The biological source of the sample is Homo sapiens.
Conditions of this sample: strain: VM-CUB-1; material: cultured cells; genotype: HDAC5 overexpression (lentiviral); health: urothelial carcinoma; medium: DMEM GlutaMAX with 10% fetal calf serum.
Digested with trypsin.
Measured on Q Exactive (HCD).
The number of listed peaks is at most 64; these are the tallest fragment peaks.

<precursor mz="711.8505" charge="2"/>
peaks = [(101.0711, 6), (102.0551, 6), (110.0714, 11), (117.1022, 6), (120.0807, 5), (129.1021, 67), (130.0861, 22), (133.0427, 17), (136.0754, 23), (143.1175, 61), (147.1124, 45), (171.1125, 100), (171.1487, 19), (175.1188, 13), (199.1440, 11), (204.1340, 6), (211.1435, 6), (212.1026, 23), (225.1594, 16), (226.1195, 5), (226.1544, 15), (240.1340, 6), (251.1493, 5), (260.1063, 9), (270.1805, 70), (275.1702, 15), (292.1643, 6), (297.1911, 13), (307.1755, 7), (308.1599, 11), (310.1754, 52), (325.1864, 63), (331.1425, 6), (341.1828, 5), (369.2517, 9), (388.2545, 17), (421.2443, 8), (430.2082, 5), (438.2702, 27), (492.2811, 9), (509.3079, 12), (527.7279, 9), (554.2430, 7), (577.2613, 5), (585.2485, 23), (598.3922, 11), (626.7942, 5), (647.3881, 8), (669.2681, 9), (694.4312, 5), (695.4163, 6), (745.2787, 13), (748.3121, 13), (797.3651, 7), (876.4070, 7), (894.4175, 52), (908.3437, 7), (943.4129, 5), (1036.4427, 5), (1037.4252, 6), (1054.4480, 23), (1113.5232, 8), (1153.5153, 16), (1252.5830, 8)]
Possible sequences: {"AVVVC(cam)PKDEDYK": 0.99}
Calculated mass: 1421.6861 Da | Error: +0.3 ppm | Explained intensity: 67% | Cleavages seen: 9 of 11 | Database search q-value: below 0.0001 | Protein: Heterogeneous nuclear ribonucleoprotein U (HNRNPU, Q00839) | Precursor neutral mass: 1421.686 Da
Labelled peaks: 147.1124 (y1); 310.1754 (y2); 554.2430 (y4); 669.2681 (y5); 797.3651 (y6); 894.4175 (y7); 1054.4480 (y8); 527.7279 (y8++); 1153.5153 (y9); 577.2613 (y9++); 1252.5830 (y10); 626.7942 (y10++); 171.1125 (b2); 270.1805 (b3); 369.2517 (b4); 1113.5232 (b10); 129.1021 (y1-H2O); 130.0861 (y1-NH3); 292.1643 (y2-H2O); 876.4070 (y7-H2O); 1036.4427 (y8-H2O); 1037.4252 (y8-NH3); 143.1175 (a2); 171.1487 (VV-CO internal); 199.1440 (VV internal); 226.1544 (PK internal); 260.1063 (VC(cam) internal); 341.1828 (PKD internal); 585.2485 (PKDED internal); 748.3121 (PKDEDY internal); 102.0551 (immonium E); 133.0427 (immonium C(cam)); 136.0754 (immonium Y)